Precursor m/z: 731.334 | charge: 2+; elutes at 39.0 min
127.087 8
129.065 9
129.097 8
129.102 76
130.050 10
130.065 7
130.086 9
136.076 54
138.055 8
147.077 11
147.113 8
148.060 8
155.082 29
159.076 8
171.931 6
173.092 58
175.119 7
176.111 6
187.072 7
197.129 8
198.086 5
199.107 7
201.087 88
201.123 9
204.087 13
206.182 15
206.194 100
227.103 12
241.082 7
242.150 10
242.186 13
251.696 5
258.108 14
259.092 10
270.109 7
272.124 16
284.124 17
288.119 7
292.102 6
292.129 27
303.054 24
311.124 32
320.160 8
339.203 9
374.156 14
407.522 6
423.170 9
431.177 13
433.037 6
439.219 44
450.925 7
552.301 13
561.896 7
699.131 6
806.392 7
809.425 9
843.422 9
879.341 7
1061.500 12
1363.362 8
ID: AEAESMYQIKYE - firm
Matched intensity: 38% | Bond coverage: 8 of 11 | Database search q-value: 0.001 | From protein: Keratin, type II cytoskeletal 8 (KRT8, P05787) | Residues: 276-287 | Neutral mass: 1460.653 Da
Peak annotations:
mz,ion
148.060,y1
311.124,y2
439.219,y3
552.301,y4
843.422,y6
1061.500,y8
201.087,b2
272.124,b3
130.050,y1-H2O
173.092,a2
270.109,int(AES-H2O)
288.119,int(AES)
423.170,int(MYQ)
136.076,Y immonium

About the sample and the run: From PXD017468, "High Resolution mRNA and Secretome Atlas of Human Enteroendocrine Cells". The sample was taken from Homo sapiens. Recorded for this sample: material: organoid conditioned medium; treatment: forskolin; dose: 10 µM; time: 24 h secretion after 5 days differentiation; extract: 10 kDa filtrate, endogenous peptides. Digestion was done with trypsin. Precursors were fragmented using HCD; instrument: Q Exactive HF.